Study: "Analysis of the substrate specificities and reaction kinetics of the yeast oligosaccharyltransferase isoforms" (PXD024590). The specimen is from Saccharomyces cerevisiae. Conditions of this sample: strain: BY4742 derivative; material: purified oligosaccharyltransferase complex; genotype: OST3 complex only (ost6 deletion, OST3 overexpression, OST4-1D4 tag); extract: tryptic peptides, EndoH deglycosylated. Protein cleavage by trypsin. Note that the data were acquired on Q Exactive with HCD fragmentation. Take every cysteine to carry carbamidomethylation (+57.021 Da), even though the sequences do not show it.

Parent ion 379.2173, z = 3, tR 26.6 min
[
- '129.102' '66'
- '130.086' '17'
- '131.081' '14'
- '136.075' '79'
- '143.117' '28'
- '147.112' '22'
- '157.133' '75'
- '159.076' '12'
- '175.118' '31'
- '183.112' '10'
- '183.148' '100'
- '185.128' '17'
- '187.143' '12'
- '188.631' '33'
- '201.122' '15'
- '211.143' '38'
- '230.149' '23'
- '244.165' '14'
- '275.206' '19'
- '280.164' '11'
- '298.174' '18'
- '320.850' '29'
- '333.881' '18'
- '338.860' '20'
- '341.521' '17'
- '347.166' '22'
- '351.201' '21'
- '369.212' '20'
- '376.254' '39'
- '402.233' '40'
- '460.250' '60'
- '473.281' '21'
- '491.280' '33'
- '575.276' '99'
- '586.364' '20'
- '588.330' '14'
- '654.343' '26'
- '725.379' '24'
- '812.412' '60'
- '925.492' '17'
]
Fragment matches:
  147.11 y1
  275.21 y2
  376.25 y3
  188.63 y3++
  491.28 y4
  654.34 y5
  725.38 y6
  812.41 y7
  925.49 y8
  341.52 y9+++
  211.14 b2
  129.10 y1-H2O
  130.09 y1-NH3
  183.15 a2
  131.08 int SA-CO
  159.08 int SA
  183.11 int LS-H2O
  201.12 int LS
  230.15 int TK
  280.16 int PLS-H2O
  298.17 int PLS
  369.21 int PLSA
  136.08 imm(Y)
Candidates, best first:
- LPLSAYDTKK: 99%
PTMs: none; Formula: C52H86N12O16; Precursor error: +1.4 ppm; Share of listed intensity explained: 57%; Backbone bonds with an ion: 9 of 9; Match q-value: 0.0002; From protein: Dolichyl-diphosphooligosaccharide--protein glycosyltransferase subunit 1 (OST1, P41543); Location: 163-172; Neutral mass: 1134.630 Da; Residues whose order the peaks leave open: none